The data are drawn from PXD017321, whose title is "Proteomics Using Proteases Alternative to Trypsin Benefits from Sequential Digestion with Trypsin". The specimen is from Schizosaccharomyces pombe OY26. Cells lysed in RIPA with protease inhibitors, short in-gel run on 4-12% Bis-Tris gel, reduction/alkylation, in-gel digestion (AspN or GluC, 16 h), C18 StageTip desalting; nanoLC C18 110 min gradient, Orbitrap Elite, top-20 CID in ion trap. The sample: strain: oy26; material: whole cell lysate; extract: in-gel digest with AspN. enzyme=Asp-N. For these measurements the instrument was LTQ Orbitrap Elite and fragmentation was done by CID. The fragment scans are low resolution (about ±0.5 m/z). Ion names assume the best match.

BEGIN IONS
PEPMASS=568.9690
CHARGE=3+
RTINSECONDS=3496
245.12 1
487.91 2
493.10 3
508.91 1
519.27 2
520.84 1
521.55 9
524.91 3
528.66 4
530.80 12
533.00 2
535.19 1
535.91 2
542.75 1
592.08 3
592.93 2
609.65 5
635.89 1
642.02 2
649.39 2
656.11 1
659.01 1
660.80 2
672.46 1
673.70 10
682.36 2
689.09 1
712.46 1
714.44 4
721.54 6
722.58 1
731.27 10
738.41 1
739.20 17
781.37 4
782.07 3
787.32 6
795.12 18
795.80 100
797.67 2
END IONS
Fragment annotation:
m/z 528.66: y9^2
m/z 530.80: y13^3 or b13^3
m/z 649.39: y11^2
m/z 673.70: b11-H2O^2 or b11-NH3^2
m/z 731.27: y12^2
m/z 739.20: b12^2
m/z 795.12: b13^2 or y13^2
Match: DEYIEKRSRGEIIP (confidence 0.99)
Modified residues: none
Elemental formula: C74H121N21O25
Explained intensity: 29%
Precursor neutral mass: 1703.885 Da
Order taken from the database: D1-E2, I4-E5, K6-I12, I13-P14